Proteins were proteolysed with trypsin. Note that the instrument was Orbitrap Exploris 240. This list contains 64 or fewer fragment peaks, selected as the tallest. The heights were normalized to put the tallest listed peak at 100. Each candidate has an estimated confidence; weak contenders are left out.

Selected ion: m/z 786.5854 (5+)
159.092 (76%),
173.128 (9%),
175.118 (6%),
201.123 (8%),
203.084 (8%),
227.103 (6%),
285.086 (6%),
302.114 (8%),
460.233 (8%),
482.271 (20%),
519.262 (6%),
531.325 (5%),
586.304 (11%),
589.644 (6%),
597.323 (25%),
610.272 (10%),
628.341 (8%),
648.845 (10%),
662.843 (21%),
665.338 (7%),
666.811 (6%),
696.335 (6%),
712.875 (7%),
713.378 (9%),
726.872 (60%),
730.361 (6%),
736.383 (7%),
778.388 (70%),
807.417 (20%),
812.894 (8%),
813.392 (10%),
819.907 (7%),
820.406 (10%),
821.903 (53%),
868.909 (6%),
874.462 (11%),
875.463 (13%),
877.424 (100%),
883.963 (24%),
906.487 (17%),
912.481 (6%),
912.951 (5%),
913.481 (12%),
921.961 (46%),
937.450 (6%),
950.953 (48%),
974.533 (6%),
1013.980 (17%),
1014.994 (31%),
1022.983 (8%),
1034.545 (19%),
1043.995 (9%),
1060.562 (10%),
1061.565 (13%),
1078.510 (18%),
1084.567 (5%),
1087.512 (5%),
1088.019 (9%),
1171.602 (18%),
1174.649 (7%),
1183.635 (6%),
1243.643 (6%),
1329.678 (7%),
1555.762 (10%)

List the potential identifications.
RLPDSGLRSPNMQWDFWSLSPESAHQVAYLMGPR
Certainty: 99%
Other contenders: none

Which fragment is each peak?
{"y1": 175.118, "y4": 460.233, "y6": 736.383, "y7": 807.417, "y8": 906.487, "y9": 1034.545, "y10": 1171.602, "y10 2+": 586.304, "y12": 1329.678, "y12 2+": 665.338, "y14": 1555.762, "y14 2+": 778.388, "y14 3+": 519.262, "y15 2+": 821.903, "y17 2+": 921.961, "y18 2+": 1014.994, "b4": 482.271, "b11 2+": 597.323, "b12 2+": 662.843, "b13 2+": 726.872, "b14 2+": 819.907, "b15 2+": 877.424, "b16 2+": 950.953, "b17 2+": 1043.995, "b17 3+": 696.335, "b18 2+": 1087.512, "y15-H2O 2+": 812.894, "y15-NH3 2+": 813.392, "y17-H2O 2+": 912.951, "b15-NH3 2+": 868.909, "b18-H2O 2+": 1078.510, "internal SL-CO": 173.128, "internal SL": 201.123, "internal PE": 227.103, "internal WD": 302.114, "W immonium": 159.092, "b14 2+ 13C": 820.406, "b18 2+ 13C": 1088.019}

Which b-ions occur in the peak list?
b4, b11, b12, b13, b14, b15, b16, b17 and b18.

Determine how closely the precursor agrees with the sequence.
The deviation from the calculated m/z of 786.5860 is -0.8 ppm.

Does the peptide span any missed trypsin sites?
Total missed: 2 (after R1 and R8).